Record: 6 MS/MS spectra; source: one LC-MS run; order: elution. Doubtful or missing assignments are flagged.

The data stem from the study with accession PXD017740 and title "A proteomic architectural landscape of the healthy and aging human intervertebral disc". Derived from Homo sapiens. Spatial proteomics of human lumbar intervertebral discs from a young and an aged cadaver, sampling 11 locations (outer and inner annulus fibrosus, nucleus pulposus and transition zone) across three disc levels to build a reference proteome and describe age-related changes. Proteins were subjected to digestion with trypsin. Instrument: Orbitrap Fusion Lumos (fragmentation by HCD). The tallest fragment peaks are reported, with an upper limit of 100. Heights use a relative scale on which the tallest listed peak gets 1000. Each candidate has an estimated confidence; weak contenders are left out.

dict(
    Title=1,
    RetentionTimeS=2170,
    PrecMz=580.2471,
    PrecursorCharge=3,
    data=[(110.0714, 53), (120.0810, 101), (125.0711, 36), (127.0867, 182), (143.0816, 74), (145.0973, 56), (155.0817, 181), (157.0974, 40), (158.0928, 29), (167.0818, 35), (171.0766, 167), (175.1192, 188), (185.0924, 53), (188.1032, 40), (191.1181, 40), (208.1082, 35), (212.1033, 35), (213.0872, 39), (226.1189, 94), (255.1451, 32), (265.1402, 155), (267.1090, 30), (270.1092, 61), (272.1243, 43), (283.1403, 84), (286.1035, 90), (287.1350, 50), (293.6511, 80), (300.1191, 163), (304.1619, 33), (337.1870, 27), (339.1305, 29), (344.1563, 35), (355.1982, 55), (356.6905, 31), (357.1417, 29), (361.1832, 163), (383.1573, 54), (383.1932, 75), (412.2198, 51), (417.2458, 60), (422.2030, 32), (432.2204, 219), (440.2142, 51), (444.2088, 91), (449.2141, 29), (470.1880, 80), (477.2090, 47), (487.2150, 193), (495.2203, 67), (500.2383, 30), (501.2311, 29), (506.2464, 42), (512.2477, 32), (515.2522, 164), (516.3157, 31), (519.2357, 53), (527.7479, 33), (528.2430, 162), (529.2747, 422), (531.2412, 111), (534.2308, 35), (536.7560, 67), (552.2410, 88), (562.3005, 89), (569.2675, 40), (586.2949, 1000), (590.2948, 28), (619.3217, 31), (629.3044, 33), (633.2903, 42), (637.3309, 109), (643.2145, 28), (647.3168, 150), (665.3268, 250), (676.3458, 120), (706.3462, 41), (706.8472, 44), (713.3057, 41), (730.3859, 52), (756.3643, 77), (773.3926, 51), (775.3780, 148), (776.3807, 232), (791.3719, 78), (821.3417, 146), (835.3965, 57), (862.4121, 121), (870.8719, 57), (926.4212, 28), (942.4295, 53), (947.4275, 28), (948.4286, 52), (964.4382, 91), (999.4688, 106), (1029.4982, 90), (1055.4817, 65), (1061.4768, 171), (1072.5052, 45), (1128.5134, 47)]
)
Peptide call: PSEC(cam)HEHADC(cam)VLER 0.90
Intensity explained: 15%
Source protein: Cartilage oligomeric matrix protein (COMP, P49747)
Protein positions: 234-247
Precursor neutral mass: 1737.719 Da
Assignments:
| m/z | ion |
|---|---|
| 175.1192 | y1 |
| 304.1619 | y2 |
| 417.2458 | y3 |
| 516.3157 | y4 |
| 676.3458 | y5 |
| 791.3719 | y6 |
| 862.4121 | y7 |
| 999.4688 | y8 |
| 500.2383 | y8²⁺ |
| 1128.5134 | y9 |
| 633.2903 | y10²⁺ |
| 713.3057 | y11²⁺ |
| 821.3417 | y13²⁺ |
| 185.0924 | b2 |
| 158.0928 | y1-NH3 |
| 287.1350 | y2-NH3 |
| 167.0818 | b2-H2O |
| 157.0974 | a2 |
| 110.0714 | immonium H |

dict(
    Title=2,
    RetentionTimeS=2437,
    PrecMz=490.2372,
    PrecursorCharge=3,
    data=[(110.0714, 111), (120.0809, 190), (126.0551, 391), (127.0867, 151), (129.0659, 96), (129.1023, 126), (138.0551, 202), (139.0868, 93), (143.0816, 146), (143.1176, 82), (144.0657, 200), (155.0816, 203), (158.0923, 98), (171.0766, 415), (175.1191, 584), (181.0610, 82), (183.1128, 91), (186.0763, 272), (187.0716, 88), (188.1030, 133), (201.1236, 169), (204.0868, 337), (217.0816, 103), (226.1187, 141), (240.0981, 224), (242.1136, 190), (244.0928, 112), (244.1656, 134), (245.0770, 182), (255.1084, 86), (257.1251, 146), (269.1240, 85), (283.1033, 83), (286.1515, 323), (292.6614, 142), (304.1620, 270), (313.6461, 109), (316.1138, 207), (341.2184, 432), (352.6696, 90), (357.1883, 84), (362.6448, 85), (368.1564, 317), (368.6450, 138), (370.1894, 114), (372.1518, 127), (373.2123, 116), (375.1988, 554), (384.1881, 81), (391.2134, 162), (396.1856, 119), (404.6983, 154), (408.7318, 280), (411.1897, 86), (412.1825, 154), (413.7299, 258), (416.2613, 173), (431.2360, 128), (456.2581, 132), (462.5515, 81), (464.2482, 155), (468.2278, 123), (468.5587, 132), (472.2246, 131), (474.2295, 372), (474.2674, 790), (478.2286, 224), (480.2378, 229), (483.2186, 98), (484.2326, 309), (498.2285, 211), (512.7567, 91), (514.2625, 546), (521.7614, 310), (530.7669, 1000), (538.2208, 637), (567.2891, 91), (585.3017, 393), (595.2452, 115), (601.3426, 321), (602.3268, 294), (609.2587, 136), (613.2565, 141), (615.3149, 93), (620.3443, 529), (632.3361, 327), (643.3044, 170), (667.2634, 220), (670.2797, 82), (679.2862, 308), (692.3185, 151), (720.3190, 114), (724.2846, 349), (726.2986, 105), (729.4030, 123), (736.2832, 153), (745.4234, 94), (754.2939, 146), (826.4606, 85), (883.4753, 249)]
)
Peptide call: RELDESLQVAER + an aluminium ion in place of three protons (+23.958 Da) (site open) 0.90
Source protein: Clusterin (CLU, P10909)
Protein positions: 325-336
Precursor neutral mass: 1467.690 Da
Assignments:
| m/z | ion |
|---|---|
| 175.1191 | y1 |
| 304.1620 | y2 |
| 375.1988 | y3 |
| 188.1030 | y3²⁺ |
| 474.2674 | y4 |
| 602.3268 | y5 |
| 478.2286 | y8²⁺ |
| 286.1515 | b2 |
| 514.2625 | b4 |
| 667.2634 | b5 |
| 754.2939 | b6 |
| 158.0923 | y1-NH3 |
| 357.1883 | y3-H2O |
| 456.2581 | y4-H2O |
| 585.3017 | y5-NH3 |
| 292.6614 | y5-H2O²⁺ |
| 269.1240 | b2-NH3 |
| 736.2832 | b6-H2O |
| 368.6450 | b6-H2O²⁺ |
| 726.2986 | a6 |
| 484.2326 | p-H2O³⁺ |
| 341.2184 | LQV internal |

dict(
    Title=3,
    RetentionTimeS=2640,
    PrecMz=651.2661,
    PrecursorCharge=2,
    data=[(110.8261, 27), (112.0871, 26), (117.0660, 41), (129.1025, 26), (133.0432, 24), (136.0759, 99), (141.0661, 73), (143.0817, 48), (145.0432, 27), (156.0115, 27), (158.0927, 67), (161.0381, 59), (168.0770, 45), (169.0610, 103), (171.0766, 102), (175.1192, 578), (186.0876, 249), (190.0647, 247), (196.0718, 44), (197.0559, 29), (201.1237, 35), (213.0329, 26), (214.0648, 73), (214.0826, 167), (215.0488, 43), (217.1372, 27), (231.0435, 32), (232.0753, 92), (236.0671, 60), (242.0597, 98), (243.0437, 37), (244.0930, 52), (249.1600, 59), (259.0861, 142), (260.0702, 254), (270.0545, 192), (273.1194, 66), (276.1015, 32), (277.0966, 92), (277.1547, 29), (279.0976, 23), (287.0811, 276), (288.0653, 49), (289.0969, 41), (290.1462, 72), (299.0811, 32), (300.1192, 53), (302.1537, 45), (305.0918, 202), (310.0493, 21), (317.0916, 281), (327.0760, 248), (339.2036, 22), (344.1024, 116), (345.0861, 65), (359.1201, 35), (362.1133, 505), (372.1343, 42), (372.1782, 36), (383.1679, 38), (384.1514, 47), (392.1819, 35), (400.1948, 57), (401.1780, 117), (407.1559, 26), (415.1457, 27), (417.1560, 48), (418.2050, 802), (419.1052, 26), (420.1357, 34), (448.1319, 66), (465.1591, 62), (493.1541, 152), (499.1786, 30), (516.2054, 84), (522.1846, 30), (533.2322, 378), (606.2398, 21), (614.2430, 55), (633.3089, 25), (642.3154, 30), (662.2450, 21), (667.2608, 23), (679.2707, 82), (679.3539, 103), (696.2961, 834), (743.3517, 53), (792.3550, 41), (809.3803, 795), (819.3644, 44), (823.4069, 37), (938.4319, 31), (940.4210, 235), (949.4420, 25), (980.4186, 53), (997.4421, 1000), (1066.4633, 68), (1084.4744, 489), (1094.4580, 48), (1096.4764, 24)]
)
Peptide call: (cam)-C(cam)SGMLYDQDR 0.75
Precursor neutral mass: 1300.518 Da
Assignments:
| m/z | ion |
|---|---|
| 175.1192 | y1 |
| 290.1462 | y2 |
| 418.2050 | y3 |
| 533.2322 | y4 |
| 696.2961 | y5 |
| 809.3803 | y6 |
| 940.4210 | y7 |
| 997.4421 | y8 |
| 1084.4744 | y9 |
| 305.0918 | b2 |
| 362.1133 | b3 |
| 493.1541 | b4 |
| 606.2398 | b5 |
| 158.0927 | y1-NH3 |
| 273.1194 | y2-NH3 |
| 400.1948 | y3-H2O |
| 401.1780 | y3-NH3 |
| 516.2054 | y4-NH3 |
| 679.2707 | y5-NH3 |
| 792.3550 | y6-NH3 |
| 980.4186 | y8-NH3 |
| 1066.4633 | y9-H2O |
| 287.0811 | b2-H2O |
| 344.1024 | b3-H2O |
| 190.0647 | a1 |
| 277.0966 | a2 |
| 465.1591 | a4 |
| 244.0930 | DQ internal |
| 249.1600 | LY-CO internal |
| 276.1015 | SGM internal |
| 277.1547 | LY internal |
| 279.0976 | YD internal |
| 302.1537 | GML internal |
| 359.1201 | DQD internal |
| 392.1819 | LYD internal |
| 407.1559 | YDQ internal |
| 522.1846 | YDQD internal |
| 112.0871 | immonium R-NH3 |
| 133.0432 | immonium C(cam) |
| 136.0759 | immonium Y |

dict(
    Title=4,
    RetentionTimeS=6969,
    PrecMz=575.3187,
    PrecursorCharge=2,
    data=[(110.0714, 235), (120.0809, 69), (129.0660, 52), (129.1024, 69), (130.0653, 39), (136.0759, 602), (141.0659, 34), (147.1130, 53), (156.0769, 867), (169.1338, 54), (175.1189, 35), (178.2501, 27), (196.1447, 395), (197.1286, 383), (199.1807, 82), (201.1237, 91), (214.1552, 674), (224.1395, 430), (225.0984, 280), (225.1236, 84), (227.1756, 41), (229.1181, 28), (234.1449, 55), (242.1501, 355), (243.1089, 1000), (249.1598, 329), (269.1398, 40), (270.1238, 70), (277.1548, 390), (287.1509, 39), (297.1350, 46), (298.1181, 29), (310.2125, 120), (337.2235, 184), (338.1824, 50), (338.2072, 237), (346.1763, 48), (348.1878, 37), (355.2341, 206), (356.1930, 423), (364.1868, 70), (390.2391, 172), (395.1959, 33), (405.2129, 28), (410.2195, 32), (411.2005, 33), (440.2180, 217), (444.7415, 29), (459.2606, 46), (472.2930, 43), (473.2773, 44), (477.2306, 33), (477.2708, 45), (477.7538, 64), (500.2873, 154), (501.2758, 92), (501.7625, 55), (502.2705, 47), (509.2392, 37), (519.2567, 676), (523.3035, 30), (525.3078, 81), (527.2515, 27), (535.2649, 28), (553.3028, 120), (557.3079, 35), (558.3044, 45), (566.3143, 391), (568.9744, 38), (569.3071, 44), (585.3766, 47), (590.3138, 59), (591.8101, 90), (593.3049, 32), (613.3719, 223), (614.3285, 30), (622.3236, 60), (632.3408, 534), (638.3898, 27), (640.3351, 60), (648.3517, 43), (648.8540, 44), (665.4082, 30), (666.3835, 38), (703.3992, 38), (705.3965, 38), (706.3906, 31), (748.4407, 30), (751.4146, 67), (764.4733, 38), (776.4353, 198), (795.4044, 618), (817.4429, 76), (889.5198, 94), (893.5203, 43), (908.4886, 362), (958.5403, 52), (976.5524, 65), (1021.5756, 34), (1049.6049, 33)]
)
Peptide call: QLIYLYLSH 0.99
Intensity explained: 75%
Source protein: Chondroadherin (CHAD, O15335)
Protein positions: 100-108
Precursor neutral mass: 1148.623 Da
Assignments:
| m/z | ion |
|---|---|
| 156.0769 | y1 |
| 243.1089 | y2 |
| 356.1930 | y3 |
| 519.2567 | y4 |
| 632.3408 | y5 |
| 795.4044 | y6 |
| 908.4886 | y7 |
| 1021.5756 | y8 |
| 242.1501 | b2 |
| 355.2341 | b3 |
| 225.0984 | y2-H2O |
| 338.1824 | y3-H2O |
| 614.3285 | y5-H2O |
| 224.1395 | b2-H2O |
| 225.1236 | b2-NH3 |
| 337.2235 | b3-H2O |
| 338.2072 | b3-NH3 |
| 500.2873 | b4-H2O |
| 501.2758 | b4-NH3 |
| 613.3719 | b5-H2O |
| 776.4353 | b6-H2O |
| 889.5198 | b7-H2O |
| 976.5524 | b8-H2O |
| 214.1552 | a2 |
| 566.3143 | p-H2O²⁺ |
| 199.1807 | LI-CO internal |
| 201.1237 | LS internal |
| 227.1756 | LI internal |
| 249.1598 | IY-CO internal |
| 277.1548 | IY internal |
| 346.1763 | YLS-H2O internal |
| 364.1868 | YLS internal |
| 390.2391 | LIY internal |
| 440.2180 | YLY internal |
| 477.2708 | LYLS internal |
| 553.3028 | IYLY internal |
| 110.0714 | immonium H |
| 136.0759 | immonium Y |

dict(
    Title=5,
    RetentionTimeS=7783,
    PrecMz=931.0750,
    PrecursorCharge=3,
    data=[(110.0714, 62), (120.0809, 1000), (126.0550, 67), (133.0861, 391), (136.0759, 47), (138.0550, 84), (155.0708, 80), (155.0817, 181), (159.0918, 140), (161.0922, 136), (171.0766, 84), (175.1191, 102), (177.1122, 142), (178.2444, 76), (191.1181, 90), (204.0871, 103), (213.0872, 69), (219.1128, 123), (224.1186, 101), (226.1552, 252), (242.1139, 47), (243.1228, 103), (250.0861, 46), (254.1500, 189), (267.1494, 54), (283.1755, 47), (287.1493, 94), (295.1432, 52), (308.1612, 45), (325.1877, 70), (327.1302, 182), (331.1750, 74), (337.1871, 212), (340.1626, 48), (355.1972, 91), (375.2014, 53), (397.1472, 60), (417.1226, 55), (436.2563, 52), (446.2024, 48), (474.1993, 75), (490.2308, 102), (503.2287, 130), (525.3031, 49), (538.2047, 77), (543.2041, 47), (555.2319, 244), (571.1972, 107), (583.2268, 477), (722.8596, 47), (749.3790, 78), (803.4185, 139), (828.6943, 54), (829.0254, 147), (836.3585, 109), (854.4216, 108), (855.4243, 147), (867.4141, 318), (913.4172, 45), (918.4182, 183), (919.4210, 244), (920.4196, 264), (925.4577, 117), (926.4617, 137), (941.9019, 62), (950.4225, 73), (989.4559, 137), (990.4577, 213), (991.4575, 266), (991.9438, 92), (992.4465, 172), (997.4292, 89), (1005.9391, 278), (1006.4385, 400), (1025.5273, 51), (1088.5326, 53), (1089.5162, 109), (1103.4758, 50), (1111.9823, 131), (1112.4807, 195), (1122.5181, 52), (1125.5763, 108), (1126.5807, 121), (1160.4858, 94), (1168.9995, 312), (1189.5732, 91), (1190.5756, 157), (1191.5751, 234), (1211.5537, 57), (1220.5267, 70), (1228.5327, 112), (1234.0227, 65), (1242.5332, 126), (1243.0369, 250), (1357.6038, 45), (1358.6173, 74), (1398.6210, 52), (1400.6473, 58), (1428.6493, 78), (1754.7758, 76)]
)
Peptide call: WSDGHPMQFENWRPNQPDNFFAA 0.90
Intensity explained: 37%
Source protein: Aggrecan core protein (ACAN, P16112)
Protein positions: 2390-2412
Precursor neutral mass: 2790.203 Da
Assignments:
| m/z | ion |
|---|---|
| 161.0922 | y2 |
| 308.1612 | y3 |
| 583.2268 | b5 |
| 836.3585 | b13²⁺ |
| 941.9019 | b15²⁺ |
| 1005.9391 | b16²⁺ |
| 1111.9823 | b18²⁺ |
| 1168.9995 | b19²⁺ |
| 1242.5332 | b20²⁺ |
| 1103.4758 | y10-NH3 |
| 918.4182 | y15-NH3²⁺ |
| 997.4292 | b16-NH3²⁺ |
| 1160.4858 | b19-NH3²⁺ |
| 1234.0227 | b20-NH3²⁺ |
| 555.2319 | a5 |
| 327.1302 | PDN internal |
| 340.1626 | PNQ internal |
| 397.1472 | SDGH internal |
| 474.1993 | PDNF internal |
| 110.0714 | immonium H |
| 120.0809 | immonium F |
| 159.0918 | immonium W |
| 1006.4385 | b16²⁺ 13C |
| 1112.4807 | b18²⁺ 13C |
| 1243.0369 | b20²⁺ 13C |

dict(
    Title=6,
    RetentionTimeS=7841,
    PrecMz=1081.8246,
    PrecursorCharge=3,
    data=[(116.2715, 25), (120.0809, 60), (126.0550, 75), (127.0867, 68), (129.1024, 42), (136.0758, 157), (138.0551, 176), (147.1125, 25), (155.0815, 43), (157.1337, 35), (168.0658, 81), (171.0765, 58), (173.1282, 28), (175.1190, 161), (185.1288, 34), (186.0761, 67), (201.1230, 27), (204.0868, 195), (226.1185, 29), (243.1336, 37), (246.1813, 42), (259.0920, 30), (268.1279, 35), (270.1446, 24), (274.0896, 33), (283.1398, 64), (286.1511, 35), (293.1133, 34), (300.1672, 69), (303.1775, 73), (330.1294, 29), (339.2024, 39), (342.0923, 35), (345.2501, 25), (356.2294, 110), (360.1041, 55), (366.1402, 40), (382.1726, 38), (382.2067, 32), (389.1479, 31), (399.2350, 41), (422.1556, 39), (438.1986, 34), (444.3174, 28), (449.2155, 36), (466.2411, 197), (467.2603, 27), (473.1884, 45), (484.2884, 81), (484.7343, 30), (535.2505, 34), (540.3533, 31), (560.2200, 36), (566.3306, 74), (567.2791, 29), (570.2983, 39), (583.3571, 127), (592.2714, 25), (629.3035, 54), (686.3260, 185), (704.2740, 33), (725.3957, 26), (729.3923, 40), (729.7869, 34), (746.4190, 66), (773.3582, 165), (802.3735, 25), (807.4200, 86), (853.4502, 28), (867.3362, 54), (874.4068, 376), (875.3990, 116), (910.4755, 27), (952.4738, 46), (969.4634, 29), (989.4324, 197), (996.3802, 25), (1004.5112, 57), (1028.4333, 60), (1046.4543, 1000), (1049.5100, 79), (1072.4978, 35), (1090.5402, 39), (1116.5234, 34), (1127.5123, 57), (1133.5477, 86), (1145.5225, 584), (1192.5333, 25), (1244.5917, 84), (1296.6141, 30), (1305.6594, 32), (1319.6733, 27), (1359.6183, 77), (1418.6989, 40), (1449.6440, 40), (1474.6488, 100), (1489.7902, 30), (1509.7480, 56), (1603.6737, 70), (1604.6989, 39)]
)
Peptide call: AIK(carb)QVYEEEYGSSLEDDVVGDTSGYYQR 0.90
Intensity explained: 66%
Source protein: Annexin A5 (ANXA5, P08758)
Protein positions: 124-151
Precursor neutral mass: 3242.452 Da
Assignments:
| m/z | ion |
|---|---|
| 175.1190 | y1 |
| 303.1775 | y2 |
| 466.2411 | y3 |
| 629.3035 | y4 |
| 686.3260 | y5 |
| 773.3582 | y6 |
| 874.4068 | y7 |
| 989.4324 | y8 |
| 1046.4543 | y9 |
| 1145.5225 | y10 |
| 1244.5917 | y11 |
| 1359.6183 | y12 |
| 1474.6488 | y13 |
| 1603.6737 | y14 |
| 185.1288 | b2 |
| 356.2294 | b3 |
| 484.2884 | b4 |
| 583.3571 | b5 |
| 746.4190 | b6 |
| 1004.5112 | b8 |
| 1133.5477 | b9 |
| 567.2791 | b9²⁺ |
| 1296.6141 | b10 |
| 286.1511 | y2-NH3 |
| 449.2155 | y3-NH3 |
| 1127.5123 | y10-H2O |
| 339.2024 | b3-NH3 |
| 467.2603 | b4-NH3 |
| 566.3306 | b5-NH3 |
| 729.3923 | b6-NH3 |
| 1116.5234 | b9-NH3 |
| 157.1337 | a2 |
| 173.1282 | SL-CO internal |
| 201.1230 | SL internal |
| 243.1336 | LE internal |
| 259.0920 | EE internal |
| 293.1133 | YE internal |
| 300.1672 | K(carb)Q internal |
| 330.1294 | DDV internal |
| 342.0923 | EDD-H2O internal |
| 360.1041 | EDD internal |
| 399.2350 | K(carb)QV internal |
| 422.1556 | YEE internal |
| 473.1884 | LEDD internal |
| 136.0758 | immonium Y |